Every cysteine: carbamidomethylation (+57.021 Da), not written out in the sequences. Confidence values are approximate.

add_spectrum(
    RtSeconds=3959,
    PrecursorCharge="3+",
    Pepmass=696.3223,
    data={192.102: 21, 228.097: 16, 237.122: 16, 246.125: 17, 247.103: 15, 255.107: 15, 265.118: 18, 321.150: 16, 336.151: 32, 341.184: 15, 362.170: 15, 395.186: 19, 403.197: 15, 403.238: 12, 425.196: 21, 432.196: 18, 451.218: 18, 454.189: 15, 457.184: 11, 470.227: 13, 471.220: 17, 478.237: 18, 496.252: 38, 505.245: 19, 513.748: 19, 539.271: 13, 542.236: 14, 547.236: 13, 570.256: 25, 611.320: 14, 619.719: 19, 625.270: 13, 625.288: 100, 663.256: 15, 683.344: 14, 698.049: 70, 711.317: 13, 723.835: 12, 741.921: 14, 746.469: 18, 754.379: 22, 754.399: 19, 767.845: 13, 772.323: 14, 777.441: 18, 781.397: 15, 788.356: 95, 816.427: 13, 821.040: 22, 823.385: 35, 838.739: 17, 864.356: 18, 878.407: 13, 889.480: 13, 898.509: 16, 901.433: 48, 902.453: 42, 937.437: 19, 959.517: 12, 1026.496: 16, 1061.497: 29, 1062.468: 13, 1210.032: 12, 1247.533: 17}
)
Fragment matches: y4 = 496.252 | y5 +E = 625.288 | y6 +Y = 788.356 | y7 +L = 901.433 | y7^2 = 451.218 | y12^2 = 723.835 | b2 +YT = 265.118 | b3 +A = 336.151 | b5 +YA = 570.256 | b7 +AL = 754.379 | b10 +SNA = 1026.496 | y2-17 = 321.150 | y4-18 = 478.237 | b8-18 = 823.385 | b9-18 = 937.437 | a2 = 237.122
Match: YTAYAALSNACLYEGTYR, 0.99
Molecular formula: C93H135N23O30S; Bond coverage: 10 of 17; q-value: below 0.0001

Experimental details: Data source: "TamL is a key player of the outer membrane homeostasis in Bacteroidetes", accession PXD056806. Sample origin: Flavobacterium johnsoniae. Conditions of this sample: medium: CYE medium. For digestion, trypsin was used. The spectra were recorded on timsTOF Pro.